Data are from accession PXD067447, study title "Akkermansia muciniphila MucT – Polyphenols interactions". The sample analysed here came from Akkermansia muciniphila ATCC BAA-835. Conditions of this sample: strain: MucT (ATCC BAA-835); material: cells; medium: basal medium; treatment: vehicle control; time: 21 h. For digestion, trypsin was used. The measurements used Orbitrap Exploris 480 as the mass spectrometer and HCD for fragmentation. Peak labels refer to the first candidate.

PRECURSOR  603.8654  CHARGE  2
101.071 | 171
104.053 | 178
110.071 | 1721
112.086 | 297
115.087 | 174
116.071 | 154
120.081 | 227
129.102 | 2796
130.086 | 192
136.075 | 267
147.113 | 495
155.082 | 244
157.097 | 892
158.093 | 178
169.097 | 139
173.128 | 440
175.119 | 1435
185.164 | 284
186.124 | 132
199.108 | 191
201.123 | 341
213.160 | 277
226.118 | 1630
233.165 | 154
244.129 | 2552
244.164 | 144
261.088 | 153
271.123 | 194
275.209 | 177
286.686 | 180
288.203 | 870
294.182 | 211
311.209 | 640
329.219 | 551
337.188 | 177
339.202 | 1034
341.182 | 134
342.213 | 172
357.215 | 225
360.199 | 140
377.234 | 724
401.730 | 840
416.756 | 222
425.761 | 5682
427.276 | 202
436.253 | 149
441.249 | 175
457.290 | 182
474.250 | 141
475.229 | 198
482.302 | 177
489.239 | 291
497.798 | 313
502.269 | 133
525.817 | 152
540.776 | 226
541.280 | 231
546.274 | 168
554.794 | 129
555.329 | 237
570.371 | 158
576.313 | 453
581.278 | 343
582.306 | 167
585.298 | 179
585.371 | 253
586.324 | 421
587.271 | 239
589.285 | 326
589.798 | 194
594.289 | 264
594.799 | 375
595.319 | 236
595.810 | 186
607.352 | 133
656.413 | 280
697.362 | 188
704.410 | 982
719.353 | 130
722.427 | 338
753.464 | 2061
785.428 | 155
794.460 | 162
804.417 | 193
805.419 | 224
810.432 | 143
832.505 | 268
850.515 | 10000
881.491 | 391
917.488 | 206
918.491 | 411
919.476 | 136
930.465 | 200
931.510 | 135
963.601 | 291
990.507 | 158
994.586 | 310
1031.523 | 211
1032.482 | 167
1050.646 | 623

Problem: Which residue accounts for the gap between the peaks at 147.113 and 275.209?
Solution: The spacing of 128.096 matches lysine (K), whose residue mass is 128.095.

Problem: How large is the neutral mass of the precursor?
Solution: The neutral mass is 1205.716 Da, from (m/z − 1.00728) × 2.

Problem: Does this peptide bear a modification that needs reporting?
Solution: No, none to report.

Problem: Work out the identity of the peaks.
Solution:
ion	m/z
y1	147.113
y2	275.209
y6	585.371
y7	656.413
y8	753.464
y8^2+	377.234
y9	850.515
y9^2+	425.761
y10	963.601
y10^2+	482.302
y11^2+	525.817
b2	157.097
b3	244.129
b4	357.215
y1-17	130.086
b3-18	226.118
b4-18	339.202
b5-18	436.253
a2	129.102
a4	329.219
int(GP)	155.082
int(PA)	169.097
int(SL-28)	173.128
int(SL)	201.123

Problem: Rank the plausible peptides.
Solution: GVSLPPAGGPVKK (confidence 99%)